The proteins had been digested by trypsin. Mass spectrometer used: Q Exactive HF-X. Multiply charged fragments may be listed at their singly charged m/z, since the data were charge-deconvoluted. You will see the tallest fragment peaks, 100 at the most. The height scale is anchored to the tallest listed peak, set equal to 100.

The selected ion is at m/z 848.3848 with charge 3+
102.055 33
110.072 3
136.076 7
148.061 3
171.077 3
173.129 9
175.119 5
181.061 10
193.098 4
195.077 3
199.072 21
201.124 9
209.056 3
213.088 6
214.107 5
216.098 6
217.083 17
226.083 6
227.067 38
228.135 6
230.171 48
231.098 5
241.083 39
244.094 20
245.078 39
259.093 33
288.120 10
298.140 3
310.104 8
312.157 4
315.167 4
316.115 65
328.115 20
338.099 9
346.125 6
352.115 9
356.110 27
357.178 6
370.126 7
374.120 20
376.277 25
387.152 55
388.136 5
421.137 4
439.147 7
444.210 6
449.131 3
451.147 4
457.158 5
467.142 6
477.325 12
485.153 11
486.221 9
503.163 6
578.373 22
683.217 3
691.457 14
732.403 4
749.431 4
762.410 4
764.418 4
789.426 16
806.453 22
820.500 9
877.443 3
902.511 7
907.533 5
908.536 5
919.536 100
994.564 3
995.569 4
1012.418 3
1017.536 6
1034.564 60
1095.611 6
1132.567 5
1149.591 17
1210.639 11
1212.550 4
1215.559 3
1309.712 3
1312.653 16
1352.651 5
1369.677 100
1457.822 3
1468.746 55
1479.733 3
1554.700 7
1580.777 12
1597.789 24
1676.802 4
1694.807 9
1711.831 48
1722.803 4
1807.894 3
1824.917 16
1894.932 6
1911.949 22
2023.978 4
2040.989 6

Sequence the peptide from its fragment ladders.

A neutral mass of 2542.133 Da follows from the precursor at m/z 848.3848 with charge 3+.

y ladder from the C-terminus, baseline water + proton = 19.018:
y1 376.277: +357.259 = K(+229.16)
y? 749.431: +373.154 = an open gap
y? 806.453: +57.022 = G
y? 919.536: +113.083 = L/I
y? 1034.564: +115.028 = D
y? 1149.591: +115.027 = D
y? 1312.653: +163.062 = Y
y? 1369.677: +57.024 = G
y? 1468.746: +99.069 = V
y? 1597.789: +129.043 = E
y? 1711.831: +114.042 = N
y? 1824.917: +113.086 = L/I
y? 1911.949: +87.032 = S
y? 2040.989: +129.040 = E
Taking the last y ion from MH+ leaves 502.15 = an open gap

b series read N-terminus first; origin at a proton (1.007):
b2 245.078: +244.071 = a mass that would fit D + E, or M(+15.99) + P
b3 374.120: +129.042 = E
b4 503.163: +129.043 = E

The steps fix <gap 244.071>EEESLNEVGYDDLG<gap 373.154>K(tmt), where a mass stands for residues that they leave open. Read L as L or I.

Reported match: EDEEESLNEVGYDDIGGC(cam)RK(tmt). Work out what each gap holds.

The gap of 244.071 is ED, calculated 244.070.
The gap of 373.154 is GC(cam)R, calculated 373.153.
The whole peptide comes to 2542.133 Da, against 2542.133 measured.

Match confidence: firm
Assignments:
376.277	y1+
749.431	y4+
806.453	y5+
919.536	y6+
1034.564	y7+
1149.591	y8+
1312.653	y9+
1369.677	y10+
1468.746	y11+
1597.789	y12+
1711.831	y13+
1824.917	y14+
1911.949	y15+
2040.989	y16+
245.078	b2+
374.120	b3+
503.163	b4+
732.403	y4-NH3+
789.426	y5-NH3+
902.511	y6-NH3+
1017.536	y7-NH3+
1132.567	y8-NH3+
1352.651	y10-NH3+
1694.807	y13-NH3+
1807.894	y14-NH3+
1894.932	y15-NH3+
2023.978	y16-NH3+
227.067	b2-H2O+
356.110	b3-H2O+
485.153	b4-H2O+
102.055	a1+
217.083	a2+
346.125	a3+
173.129	internal SL-CO
201.124	internal SL
216.098	internal NE-CO
226.083	internal NE-H2O
228.135	internal LN
231.098	internal EE-CO
241.083	internal EE-H2O
244.094	internal NE
259.093	internal EE
315.167	internal SLN
357.178	internal LNE
370.126	internal EEE-H2O
388.136	internal EEE
444.210	internal ESLN
451.147	internal GYDD
136.076	imm. Y
230.171	tag ion